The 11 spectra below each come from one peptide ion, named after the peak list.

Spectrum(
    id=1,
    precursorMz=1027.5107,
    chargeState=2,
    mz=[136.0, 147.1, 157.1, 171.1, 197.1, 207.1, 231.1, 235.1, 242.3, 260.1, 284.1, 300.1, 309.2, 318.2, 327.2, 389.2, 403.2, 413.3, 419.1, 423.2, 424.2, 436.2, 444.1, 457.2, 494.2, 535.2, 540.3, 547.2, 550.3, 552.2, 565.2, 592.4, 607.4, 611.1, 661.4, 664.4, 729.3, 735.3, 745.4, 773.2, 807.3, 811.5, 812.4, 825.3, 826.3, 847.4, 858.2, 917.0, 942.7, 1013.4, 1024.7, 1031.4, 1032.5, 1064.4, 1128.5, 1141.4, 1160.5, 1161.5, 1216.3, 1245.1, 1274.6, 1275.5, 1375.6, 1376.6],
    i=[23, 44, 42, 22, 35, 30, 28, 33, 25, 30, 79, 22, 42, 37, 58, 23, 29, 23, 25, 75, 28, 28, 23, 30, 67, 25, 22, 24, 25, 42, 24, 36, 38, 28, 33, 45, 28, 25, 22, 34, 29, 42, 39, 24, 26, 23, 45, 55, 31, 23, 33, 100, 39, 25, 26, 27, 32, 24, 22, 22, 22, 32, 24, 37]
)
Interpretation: LTSFTETNEGYFGLAYIK
Certainty: very high, 99%
Other contenders: nothing close
Assigned peaks:
ion	m/z
imm. Y	136.0
y1	147.1
b2-H2O	197.1
y2	260.1
b3-H2O	284.1
y3	423.2
y3 iso1	424.2
y4	494.2
b5	550.3
y5	607.4
b6-H2O	661.4
y6	664.4
y7	811.5
y9	1031.4
y9 iso1	1032.5
y10	1160.5
y10 iso1	1161.5
y11	1274.6
y12	1375.6

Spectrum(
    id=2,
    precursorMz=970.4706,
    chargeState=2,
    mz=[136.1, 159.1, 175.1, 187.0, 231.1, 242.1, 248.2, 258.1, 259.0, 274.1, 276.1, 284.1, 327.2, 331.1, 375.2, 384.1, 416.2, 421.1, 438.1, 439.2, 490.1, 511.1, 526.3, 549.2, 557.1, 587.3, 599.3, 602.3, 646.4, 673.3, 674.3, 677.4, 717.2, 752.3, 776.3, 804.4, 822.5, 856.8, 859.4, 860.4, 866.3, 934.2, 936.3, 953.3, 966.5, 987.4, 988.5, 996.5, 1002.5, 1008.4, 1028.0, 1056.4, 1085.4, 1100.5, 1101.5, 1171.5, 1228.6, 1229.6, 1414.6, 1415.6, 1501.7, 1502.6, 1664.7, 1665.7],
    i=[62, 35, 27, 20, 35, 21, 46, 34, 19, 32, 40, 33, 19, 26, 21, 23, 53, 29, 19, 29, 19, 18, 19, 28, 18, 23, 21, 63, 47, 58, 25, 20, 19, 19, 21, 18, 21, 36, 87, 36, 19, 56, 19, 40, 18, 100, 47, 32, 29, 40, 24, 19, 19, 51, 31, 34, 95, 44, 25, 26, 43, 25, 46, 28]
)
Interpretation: QFYSGEGAIQWAGEAVAR
Certainty: very high, 99%
Other contenders: nothing close
Assigned peaks:
ion	m/z
imm. Y	136.1
imm. W	159.1
y1	175.1
a2	248.2
b2-H2O	258.1
b2	276.1
y3-H2O	327.2
y4	416.2
b3-H2O	421.1
b3	439.2
b4	526.3
y6	602.3
y7	673.3
y7 iso1	674.3
b7-NH3	752.3
y8	859.4
y8 iso1	860.4
b9-NH3	936.3
b9	953.3
y9	987.4
y9 iso1	988.5
y10	1100.5
y10 iso1	1101.5
y11	1171.5
y12	1228.6
y12 iso1	1229.6
y14	1414.6
y14 iso1	1415.6
y15	1501.7
y15 iso1	1502.6
y16	1664.7
y16 iso1	1665.7

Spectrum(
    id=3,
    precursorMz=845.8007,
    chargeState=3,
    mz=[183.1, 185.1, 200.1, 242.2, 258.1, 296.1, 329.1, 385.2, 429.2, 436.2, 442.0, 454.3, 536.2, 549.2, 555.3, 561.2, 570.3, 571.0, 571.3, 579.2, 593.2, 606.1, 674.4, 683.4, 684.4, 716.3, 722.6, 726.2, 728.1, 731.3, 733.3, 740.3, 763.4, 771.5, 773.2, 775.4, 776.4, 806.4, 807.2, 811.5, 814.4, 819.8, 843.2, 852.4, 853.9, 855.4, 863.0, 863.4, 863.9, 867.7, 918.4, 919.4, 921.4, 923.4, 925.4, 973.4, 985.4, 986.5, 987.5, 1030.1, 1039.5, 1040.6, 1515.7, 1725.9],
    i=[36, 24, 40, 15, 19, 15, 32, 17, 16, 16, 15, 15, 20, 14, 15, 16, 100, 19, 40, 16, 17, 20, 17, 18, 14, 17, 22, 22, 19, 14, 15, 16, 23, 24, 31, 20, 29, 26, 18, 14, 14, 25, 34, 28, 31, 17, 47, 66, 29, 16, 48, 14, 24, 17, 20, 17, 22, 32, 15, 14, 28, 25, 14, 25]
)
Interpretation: AQEAGILQPISSSTLNNKIPANLR
Certainty: high, 90%
Other contenders: nothing close
Assigned peaks:
ion	m/z
b2-NH3	183.1
b2	200.1
b3	329.1
y3-NH3	385.2
y5 or b6	570.3
y7	811.5
y15 2+	814.4
b17-H2O 2+ or y16-H2O 2+	853.9
b17 2+ or y16 2+	863.0
y8	925.4
y9	1039.5

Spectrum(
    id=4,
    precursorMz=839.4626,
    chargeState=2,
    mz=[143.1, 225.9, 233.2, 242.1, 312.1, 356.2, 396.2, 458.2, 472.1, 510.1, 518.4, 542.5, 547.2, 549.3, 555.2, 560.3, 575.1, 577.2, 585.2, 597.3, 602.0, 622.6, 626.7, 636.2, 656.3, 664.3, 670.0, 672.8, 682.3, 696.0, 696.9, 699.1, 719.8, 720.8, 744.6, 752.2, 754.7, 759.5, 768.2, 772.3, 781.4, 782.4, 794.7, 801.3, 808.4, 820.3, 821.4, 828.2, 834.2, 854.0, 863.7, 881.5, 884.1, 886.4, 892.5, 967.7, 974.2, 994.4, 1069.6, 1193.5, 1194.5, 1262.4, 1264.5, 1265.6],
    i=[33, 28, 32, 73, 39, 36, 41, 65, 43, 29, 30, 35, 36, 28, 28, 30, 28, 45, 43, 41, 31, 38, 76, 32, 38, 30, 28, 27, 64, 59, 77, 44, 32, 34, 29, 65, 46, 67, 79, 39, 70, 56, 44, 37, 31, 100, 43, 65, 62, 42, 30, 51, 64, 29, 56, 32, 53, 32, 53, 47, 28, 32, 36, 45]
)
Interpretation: VAAATAAELVVSHPDVK
Certainty: high, 90%
Other contenders: nothing close
Assigned peaks:
ion	m/z
a2	143.1
b3	242.1
b5-H2O	396.2
y4	458.2
y11 2+	597.3
y6	682.3
y7	781.4
y11	1193.5
y11 iso1	1194.5
y12	1264.5

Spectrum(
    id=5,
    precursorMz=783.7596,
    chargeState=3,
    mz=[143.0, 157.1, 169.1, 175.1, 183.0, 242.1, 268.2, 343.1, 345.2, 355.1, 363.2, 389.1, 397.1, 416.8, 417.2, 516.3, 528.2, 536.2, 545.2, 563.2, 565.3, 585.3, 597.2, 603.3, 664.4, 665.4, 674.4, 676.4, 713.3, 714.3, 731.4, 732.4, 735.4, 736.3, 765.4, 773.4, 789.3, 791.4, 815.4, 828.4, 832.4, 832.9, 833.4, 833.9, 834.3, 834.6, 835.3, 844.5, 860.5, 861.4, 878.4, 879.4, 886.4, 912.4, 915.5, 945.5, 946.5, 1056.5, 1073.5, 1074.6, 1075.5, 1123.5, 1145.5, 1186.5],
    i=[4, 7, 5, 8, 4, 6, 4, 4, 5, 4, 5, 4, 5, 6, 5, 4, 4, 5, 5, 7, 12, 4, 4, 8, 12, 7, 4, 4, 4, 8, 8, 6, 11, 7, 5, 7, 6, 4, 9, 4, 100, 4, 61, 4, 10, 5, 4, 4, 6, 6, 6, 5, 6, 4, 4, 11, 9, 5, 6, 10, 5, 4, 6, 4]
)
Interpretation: LAAC(cam)FLDSLATLQIPAVGYGIR
Certainty: very high, 99%
Other contenders: nothing close
Assigned peaks:
ion	m/z
y1	175.1
y3	345.2
y8 2+	416.8
b5-H2O	545.2
b5	563.2
y5	565.3
y6	664.4
b6	676.4
y7	735.4
b7-H2O	773.4
b7	791.4
y8-NH3	815.4
y8	832.4
b8	878.4
y9	945.5
y10	1073.5

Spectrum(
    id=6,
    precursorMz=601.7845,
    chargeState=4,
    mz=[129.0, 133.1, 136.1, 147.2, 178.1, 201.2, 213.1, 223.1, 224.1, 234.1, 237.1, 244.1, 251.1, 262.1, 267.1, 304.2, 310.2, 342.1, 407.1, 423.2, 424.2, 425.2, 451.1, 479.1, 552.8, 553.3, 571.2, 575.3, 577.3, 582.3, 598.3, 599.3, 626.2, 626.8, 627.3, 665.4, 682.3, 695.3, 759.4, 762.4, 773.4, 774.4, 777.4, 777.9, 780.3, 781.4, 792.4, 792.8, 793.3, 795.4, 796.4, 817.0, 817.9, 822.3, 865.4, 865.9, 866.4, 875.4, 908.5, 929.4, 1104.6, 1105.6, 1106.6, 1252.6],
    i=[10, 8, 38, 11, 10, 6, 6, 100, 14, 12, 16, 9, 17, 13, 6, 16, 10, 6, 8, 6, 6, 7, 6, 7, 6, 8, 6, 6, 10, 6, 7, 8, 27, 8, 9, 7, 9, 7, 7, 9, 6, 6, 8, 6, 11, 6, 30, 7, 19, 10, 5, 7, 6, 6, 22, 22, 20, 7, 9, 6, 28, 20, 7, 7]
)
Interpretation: SYC(cam)TYPDEHFPVKDLEIYK
Certainty: very high, 99%
Other contenders: nothing close
Assigned peaks:
ion	m/z
imm. Y	136.1
y1	147.2
a2	223.1
b2	251.1
y2	310.2
y3	423.2
y9 2+	553.3
b9 2+ or y14 3+	577.3
y10 2+	626.8
y5	665.4
y11 2+	695.3
y12 2+	759.4
y6-H2O	762.4
y6	780.3
y6 iso1	781.4
y13 2+	817.0
y14 2+	865.4
y7	908.5
y9	1104.6
y9 iso1	1105.6

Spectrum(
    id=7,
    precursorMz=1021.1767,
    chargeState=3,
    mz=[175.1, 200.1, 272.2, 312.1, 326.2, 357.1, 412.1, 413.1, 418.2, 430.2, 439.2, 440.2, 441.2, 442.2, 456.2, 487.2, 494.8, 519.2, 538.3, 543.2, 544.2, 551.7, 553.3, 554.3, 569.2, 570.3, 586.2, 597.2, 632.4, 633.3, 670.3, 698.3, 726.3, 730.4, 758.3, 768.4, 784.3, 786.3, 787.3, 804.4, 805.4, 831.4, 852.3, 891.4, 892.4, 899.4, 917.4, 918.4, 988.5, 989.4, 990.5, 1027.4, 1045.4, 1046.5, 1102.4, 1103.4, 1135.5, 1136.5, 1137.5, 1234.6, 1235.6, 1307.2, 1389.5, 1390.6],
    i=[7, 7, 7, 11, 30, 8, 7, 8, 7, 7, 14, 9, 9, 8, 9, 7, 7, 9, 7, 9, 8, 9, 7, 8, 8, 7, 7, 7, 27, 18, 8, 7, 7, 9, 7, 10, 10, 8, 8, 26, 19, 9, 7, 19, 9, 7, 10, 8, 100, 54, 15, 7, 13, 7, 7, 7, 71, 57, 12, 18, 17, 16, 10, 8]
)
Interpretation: C(cam)GTELSGVLQGATDPVELVFPSGDLTAATR
Certainty: high, 90%
Other contenders: nothing close
Assigned peaks:
ion	m/z
y1	175.1
b2-H2O	200.1
y4	418.2
b4-H2O	430.2
y10 2+	494.8
y5	519.2
b5-H2O	543.2
b11 2+	551.7
y6	632.4
b16-H2O 2+	784.3
b8-H2O or y8-H2O	786.3
y8-NH3 or b8-NH3	787.3
y8 or b8	804.4
y9	891.4
y9 iso1	892.4
b9-H2O	899.4
b9	917.4
y10	988.5
y10 iso1	989.4
b10-H2O	1027.4
b10	1045.4
b10 iso1	1046.5
b11	1102.4
y11	1135.5
y11 iso1	1136.5
y12	1234.6
y12 iso1	1235.6
b14	1389.5
b14 iso1	1390.6

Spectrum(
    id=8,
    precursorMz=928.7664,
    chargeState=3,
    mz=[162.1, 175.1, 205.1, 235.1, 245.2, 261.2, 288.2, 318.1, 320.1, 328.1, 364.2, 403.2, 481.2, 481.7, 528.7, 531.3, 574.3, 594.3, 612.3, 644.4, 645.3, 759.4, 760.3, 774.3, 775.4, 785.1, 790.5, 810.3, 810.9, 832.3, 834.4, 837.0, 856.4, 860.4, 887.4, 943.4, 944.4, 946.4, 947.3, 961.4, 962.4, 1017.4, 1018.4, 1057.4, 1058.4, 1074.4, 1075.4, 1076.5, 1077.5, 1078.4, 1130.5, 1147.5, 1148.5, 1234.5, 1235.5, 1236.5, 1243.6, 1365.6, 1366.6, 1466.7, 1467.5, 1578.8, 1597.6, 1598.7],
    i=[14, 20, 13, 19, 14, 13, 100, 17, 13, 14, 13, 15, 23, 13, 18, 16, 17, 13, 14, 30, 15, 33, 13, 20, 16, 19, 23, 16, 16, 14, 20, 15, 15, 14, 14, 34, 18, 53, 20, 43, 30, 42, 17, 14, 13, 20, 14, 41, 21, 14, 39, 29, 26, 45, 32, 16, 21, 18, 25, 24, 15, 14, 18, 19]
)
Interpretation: IGM(ox)DQNANTIIMTMSADSDDIKDLR
Certainty: very high, 99%
Other contenders: nothing close
Assigned peaks:
ion	m/z
y1	175.1
y2	288.2
b3	318.1
y3	403.2
y8 2+ or b9 2+	481.2
y4	531.3
y10 2+	574.3
b11 2+	594.3
y5	644.4
y5 iso1	645.3
y6	759.4
y6 iso1	760.3
y14-H2O 2+	790.5
b15-H2O 2+	810.3
y7-H2O or y15 2+	856.4
b8	860.4
b9-H2O	943.4
y8	961.4
y8 iso1	962.4
b10-NH3	1057.4
b10	1074.4
b10 iso1	1075.4
y9	1076.5
y9 iso1	1077.5
y10-NH3	1130.5
y10	1147.5
y10 iso1	1148.5
y11	1234.5
y11 iso1	1235.5
y12	1365.6
y13	1466.7
y13 iso1	1467.5
y14	1597.6
y14 iso1	1598.7

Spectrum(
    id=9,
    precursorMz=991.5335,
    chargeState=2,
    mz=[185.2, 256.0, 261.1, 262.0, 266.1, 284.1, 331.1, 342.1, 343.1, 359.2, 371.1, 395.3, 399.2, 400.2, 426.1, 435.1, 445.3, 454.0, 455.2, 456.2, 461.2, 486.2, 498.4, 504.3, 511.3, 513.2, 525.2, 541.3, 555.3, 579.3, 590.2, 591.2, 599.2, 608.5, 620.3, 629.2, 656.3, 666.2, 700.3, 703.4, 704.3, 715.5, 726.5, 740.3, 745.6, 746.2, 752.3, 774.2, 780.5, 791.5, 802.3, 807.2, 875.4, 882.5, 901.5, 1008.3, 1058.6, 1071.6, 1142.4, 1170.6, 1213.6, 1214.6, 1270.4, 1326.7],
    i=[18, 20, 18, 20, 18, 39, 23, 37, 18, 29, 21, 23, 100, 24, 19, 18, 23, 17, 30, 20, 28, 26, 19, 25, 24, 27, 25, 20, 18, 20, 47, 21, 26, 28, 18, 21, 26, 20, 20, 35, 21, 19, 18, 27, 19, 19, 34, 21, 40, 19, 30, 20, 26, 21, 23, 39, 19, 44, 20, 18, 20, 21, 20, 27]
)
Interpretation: GLSPWDIAAGIVVLEEAGGK
Certainty: very high, 99%
Other contenders: nothing close
Assigned peaks:
ion	m/z
y3	261.1
y5	461.2
a5	513.2
b5	541.3
y6	590.2
y6 iso1	591.2
b6	656.3
y7	703.4
y8	802.3
y9	901.5
y11	1071.6
y13	1213.6
y14	1326.7

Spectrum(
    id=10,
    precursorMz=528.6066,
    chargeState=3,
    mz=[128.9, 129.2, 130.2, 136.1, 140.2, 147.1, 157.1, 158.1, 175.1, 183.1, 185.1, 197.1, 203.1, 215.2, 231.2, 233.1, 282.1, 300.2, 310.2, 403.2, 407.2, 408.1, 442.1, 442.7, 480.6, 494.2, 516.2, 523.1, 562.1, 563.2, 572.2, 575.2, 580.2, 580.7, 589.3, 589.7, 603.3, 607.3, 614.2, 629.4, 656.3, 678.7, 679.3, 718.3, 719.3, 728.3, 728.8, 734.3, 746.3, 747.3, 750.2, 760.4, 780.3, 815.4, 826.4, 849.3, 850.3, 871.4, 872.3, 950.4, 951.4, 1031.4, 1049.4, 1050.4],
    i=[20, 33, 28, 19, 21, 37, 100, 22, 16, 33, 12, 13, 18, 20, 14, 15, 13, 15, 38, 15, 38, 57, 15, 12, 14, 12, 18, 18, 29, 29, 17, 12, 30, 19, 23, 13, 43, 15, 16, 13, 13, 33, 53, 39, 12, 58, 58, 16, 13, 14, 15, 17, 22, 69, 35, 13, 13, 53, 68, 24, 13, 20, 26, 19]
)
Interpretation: KVESFRDDLSPYK
Certainty: very high, 99%
Other contenders: nothing close
Assigned peaks:
ion	m/z
y1-H2O	129.2
imm. Y	136.1
y1	147.1
y2	310.2
y3	407.2
y4	494.2
b10 2+	589.7
y5	607.3
y10 2+	614.2
y11 2+	679.3
y12 2+	728.3
b6	747.3

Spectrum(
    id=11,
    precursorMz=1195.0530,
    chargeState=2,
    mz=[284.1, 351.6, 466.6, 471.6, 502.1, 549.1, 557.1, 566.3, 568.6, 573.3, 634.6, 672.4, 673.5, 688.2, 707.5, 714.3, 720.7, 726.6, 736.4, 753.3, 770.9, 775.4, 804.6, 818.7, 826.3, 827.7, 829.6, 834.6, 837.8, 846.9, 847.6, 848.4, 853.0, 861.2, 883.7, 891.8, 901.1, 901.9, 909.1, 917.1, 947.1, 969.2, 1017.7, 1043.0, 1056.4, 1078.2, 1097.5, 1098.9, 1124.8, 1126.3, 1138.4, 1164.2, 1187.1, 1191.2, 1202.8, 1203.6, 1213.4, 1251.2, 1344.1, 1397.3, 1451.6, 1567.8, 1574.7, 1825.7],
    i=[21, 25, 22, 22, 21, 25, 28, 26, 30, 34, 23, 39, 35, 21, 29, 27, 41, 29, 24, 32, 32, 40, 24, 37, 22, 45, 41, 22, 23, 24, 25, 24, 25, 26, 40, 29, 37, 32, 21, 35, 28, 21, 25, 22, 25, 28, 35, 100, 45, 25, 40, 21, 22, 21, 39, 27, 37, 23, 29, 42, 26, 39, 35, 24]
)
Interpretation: YNDNNPEKDTYVLSVAGTNM(ox)K
Certainty: high, 90%
Other contenders: nothing close
Assigned peaks:
ion	m/z
y5	566.3
y7	736.4
b14 2+ or y15-H2O 2+	827.7
y19 2+	1056.4

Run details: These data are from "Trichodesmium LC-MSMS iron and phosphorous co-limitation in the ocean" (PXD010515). The sample analysed here came from Trichodesmium erythraeum IMS101. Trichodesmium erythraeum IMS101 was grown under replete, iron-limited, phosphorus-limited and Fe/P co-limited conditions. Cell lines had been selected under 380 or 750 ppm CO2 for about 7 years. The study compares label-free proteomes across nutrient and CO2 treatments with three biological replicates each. Sample conditions: strain: IMS101. Cleaved with trypsin. Mass spectrometer used: Orbitrap Fusion. Fragments were measured at unit resolution, so match them within 0.5 m/z.